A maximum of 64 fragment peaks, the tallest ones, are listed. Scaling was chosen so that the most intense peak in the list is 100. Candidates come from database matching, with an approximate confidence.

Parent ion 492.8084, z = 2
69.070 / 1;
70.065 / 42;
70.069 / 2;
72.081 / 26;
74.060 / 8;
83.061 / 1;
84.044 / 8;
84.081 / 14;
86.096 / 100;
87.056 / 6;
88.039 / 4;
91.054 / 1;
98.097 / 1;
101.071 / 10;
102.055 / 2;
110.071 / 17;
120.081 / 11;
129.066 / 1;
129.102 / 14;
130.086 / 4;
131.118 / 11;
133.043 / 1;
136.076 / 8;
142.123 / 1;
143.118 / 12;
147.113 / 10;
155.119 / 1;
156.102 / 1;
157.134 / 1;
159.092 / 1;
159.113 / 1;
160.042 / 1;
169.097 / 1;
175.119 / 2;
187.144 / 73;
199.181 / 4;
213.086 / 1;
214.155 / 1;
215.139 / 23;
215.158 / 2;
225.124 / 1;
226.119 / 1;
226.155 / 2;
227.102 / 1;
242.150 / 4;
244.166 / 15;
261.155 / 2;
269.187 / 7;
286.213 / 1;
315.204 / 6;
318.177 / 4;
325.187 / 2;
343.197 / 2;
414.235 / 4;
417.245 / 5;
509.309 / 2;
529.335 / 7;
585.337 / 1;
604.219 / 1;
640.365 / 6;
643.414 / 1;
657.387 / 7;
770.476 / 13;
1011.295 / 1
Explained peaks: 147.11 y(1) +K, 244.17 y(2) +P, 315.20 y(3) +A, 529.34 y(5) +TL, 657.39 y(6) +Q, 770.48 y(7) +L, 215.14 b(2) +TL, 129.10 y(1)-H2O, 130.09 y(1)-NH3, 226.16 y(2)-H2O, 640.37 y(6)-NH3, 74.06 a(1), 187.14 a(2), 169.10 int. AP, 214.16 int. LQ-CO, 242.15 int. LQ, 325.19 int. LQT-H2O, 343.20 int. LQT, 414.24 int. QTLA, 70.07 P immonium, 84.04 Q-NH3 immonium, 84.08 K-NH3 immonium, 86.10 L/I immonium, 101.07 Q immonium
Plausible peptides:
1. TLLQTLAPK (99%)
Formula: C45H81N11O13; Theoretical neutral mass: 983.6015 Da; Bonds covered: 6 of 8; Observed mass: 983.602 Da

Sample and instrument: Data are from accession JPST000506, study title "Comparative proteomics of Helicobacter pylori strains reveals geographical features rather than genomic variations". Conditions of this sample: organism: Helicobacter pylori. Digestion was done with trypsin.